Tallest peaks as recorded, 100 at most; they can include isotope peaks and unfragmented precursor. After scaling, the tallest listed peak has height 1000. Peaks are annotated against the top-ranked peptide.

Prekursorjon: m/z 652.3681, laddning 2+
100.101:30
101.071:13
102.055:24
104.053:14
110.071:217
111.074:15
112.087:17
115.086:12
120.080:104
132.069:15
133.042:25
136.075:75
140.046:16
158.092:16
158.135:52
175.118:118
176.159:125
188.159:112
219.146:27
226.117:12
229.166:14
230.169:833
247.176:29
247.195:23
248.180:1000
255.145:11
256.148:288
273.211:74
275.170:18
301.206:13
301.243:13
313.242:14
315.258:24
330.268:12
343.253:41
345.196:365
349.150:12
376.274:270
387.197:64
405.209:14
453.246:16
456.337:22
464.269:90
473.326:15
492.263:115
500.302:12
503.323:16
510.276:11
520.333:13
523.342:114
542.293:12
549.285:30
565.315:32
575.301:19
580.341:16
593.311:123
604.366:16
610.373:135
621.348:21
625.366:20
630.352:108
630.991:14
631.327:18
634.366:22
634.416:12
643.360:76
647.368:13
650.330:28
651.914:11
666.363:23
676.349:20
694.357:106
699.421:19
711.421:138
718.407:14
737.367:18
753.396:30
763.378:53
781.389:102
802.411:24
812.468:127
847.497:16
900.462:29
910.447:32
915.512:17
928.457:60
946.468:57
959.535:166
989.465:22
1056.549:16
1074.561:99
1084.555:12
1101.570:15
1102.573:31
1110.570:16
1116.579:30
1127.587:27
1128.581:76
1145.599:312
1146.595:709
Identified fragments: 376.274 -> y1 +K[+229.1629], 523.342 -> y2 +F, 610.373 -> y3 +S, 711.421 -> y4 +T, 812.468 -> y5 +T, 959.535 -> y6 +F, 345.196 -> b1 +[+229.1629]-N[+0.9840], 492.263 -> b2 +F, 593.311 -> b3 +T, 694.357 -> b4 +T, 781.389 -> b5 +S, 928.457 -> b6 +F, 575.301 -> b3-H2O, 676.349 -> b4-H2O, 763.378 -> b5-H2O, 910.447 -> b6-H2O, 464.269 -> a2, 565.315 -> a3, 666.363 -> a4, 753.396 -> a5, 900.462 -> a6, 643.360 -> prec-H2O(2+), 120.080 -> F immonium, 230.169 -> whole tag
Top candidate: [+229.1629]-N[+0.9840]FTTSFK[+229.1629] [near certain, 99%]
Modified residues: a TMT 6/10/11-plex tag on the N-terminus, deamidation on N1 and a TMT 6/10/11-plex tag on K7
Molecular formula: C55[13C]8H96N10[15N]2O17
Share of listed intensity explained: 41%
Protein match: Alpha actinin (NEMVEDRAFT_v1g206855, A7S4X0)
Location: 164-170
Protein's organism: Nematostella vectensis
Neutral mass: 1302.722 Da

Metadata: Source species: Nematostella vectensis. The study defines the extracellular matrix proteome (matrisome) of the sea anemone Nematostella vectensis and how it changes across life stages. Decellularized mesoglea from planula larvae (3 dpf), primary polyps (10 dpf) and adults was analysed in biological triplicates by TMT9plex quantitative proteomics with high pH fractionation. The digestion used trypsin. Instrument of acquisition: Q Exactive.